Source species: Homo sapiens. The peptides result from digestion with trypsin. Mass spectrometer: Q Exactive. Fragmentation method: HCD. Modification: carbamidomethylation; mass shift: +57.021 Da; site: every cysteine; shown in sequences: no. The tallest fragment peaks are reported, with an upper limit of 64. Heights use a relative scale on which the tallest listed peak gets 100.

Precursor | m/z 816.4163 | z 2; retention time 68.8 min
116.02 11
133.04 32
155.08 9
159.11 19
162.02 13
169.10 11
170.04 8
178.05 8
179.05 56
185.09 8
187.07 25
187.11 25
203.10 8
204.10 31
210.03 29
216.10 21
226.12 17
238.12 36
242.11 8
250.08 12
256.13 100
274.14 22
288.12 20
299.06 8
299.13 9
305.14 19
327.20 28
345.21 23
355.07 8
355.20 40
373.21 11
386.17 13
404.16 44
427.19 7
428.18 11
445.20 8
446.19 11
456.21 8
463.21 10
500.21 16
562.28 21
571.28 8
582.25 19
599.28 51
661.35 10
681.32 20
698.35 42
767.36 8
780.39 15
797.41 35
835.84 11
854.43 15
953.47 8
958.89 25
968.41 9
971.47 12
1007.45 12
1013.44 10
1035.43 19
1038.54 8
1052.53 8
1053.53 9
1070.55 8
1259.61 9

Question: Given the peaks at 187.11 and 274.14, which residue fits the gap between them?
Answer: The difference is 87.03, which corresponds to serine (S), residue mass 87.03.

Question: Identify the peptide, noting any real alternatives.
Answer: VSSVPSNSNVVVGTTNA, 0.99

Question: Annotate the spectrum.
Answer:
a2: 159.11
b2-H2O: 169.10
y2-NH3: 187.07
b2: 187.11
y2: 204.10
b3-H2O: 256.13
b3: 274.14
y3-NH3: 288.12
internal PSN: 299.13
y3: 305.14
a4: 345.21
b4-H2O: 355.20
b4: 373.21
internal PSNS: 386.17
y5-H2O: 445.20
y5-NH3: 446.19
y5: 463.21
internal PSNSN: 500.21
y6: 562.28
internal PSNSNV: 599.28
y7: 661.35
b10-H2O: 953.47
b10: 971.47
b11-H2O: 1052.53
b11-NH3: 1053.53
b11: 1070.55
y13: 1259.61

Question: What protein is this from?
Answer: Keratin, type II cuticular Hb6 (KRT86, O43790), residues 453 to 469.

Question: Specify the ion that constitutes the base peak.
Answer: The ion observed at m/z 256.13 is b3-H2O. It represents the first 3 residues (VSS), charge 1+ after loss of water.

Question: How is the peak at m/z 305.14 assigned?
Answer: It is y3 at m/z 305.14: the last 3 residues (TNA), charge 1+.

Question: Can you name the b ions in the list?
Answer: b2, b3, b4, b10 and b11.